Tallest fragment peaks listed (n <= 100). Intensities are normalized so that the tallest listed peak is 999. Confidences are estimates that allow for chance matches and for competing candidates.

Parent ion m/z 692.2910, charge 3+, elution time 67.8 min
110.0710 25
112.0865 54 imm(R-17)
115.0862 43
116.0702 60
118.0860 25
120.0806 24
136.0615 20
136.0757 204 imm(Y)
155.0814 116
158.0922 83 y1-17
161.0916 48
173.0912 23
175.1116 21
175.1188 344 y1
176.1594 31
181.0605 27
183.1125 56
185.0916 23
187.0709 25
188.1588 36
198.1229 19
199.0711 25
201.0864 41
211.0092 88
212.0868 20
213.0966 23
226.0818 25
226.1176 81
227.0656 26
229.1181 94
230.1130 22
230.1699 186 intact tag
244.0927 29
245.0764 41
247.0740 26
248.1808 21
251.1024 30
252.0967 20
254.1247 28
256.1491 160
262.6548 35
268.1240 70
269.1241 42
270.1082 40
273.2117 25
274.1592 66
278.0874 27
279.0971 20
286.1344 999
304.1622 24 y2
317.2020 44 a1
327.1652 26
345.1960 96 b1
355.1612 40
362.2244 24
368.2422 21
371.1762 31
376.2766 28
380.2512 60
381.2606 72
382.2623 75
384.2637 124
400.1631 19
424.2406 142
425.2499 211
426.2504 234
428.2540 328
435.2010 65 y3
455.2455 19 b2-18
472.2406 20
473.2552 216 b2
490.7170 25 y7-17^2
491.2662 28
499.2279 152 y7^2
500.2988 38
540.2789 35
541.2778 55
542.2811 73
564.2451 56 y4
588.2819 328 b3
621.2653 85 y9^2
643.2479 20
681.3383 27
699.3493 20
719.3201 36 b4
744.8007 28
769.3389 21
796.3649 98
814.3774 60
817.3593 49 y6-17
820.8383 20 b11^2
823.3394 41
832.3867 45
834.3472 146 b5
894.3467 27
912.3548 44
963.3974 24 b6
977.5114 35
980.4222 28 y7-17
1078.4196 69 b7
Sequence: (tmt)-DQDMDEDYNREMER
Certainty: 0.99
Runners-up: -
Modified residues: a TMT 6/10/11-plex tag on the N-terminus | Molecular formula: C79[13C]4H128N23[15N]O34S2 | Explained intensity: 32% | Bond coverage: 11 of 13 | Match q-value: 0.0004 | Protein: YLP motif-containing protein 1 (YLPM1, P49750) | Position in protein: 1271-1284 | Protein's organism: Homo sapiens | Precursor neutral mass: 2073.851 Da

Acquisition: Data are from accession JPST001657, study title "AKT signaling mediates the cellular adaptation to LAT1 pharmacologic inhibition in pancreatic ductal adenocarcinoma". The sample material stems from Homo sapiens. Conditions of this sample: strain: MIA PaCa-2; material: cells. Enzyme: trypsin. The instrument in this experiment was Q Exactive.